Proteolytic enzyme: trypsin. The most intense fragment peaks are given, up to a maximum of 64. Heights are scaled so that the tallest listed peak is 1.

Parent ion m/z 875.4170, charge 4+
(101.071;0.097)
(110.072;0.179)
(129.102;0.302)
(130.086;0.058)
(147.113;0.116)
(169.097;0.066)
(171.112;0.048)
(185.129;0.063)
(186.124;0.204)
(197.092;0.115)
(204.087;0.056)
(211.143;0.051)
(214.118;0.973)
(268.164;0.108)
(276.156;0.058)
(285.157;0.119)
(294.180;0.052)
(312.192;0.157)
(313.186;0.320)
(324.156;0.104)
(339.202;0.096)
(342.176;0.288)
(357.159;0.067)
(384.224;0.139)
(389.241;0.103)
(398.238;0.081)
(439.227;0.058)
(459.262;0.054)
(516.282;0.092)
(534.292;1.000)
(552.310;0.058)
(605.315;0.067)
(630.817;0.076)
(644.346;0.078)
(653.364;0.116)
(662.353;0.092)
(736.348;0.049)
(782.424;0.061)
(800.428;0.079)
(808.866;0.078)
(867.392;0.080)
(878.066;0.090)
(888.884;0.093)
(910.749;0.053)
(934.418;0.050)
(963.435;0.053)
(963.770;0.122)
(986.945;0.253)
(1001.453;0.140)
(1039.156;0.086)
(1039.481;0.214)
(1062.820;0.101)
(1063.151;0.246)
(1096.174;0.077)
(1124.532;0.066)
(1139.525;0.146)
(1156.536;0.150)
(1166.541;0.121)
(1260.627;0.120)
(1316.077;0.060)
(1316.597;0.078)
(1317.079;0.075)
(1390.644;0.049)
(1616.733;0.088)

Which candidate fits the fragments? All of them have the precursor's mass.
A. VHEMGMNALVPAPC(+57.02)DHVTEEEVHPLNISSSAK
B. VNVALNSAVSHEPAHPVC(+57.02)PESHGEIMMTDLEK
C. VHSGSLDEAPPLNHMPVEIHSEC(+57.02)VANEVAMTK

Best fit: B
Matched b and y ions stand at 1 for A, 23 for B and 2 for C.

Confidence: almost certain
Assignments: imm(H) 110.072 | y1-H2O 129.102 | y1-NH3 130.086 | y1 147.113 | int. PA 169.097 | int. VA 171.112 | int. AL 185.129 | a2 186.124 | b2-NH3 197.092 | b2 214.118 | y2 276.156 | int. NVA 285.157 | b3 313.186 | int. PVC(+57.02) 357.159 | b4 384.224 | y3 389.241 | int. NVAL 398.238 | y5 605.315 | y6 736.348 | y14(2+) 808.866 | y7 867.392 | y15(2+) 888.884 | y24(3+) 910.749 | y25(3+) 934.418 | y26(3+) 963.435 | y26(3+) 13C 963.770 | y17(2+) 986.945 | y27(3+) 1001.453 | y28(3+) 1039.156 | y29(3+) 1062.820 | y29(3+) 13C 1063.151 | y20(2+) 1139.525 | y10 1166.541 | y23(2+) 1316.077 | y12 1390.644 | y14 1616.733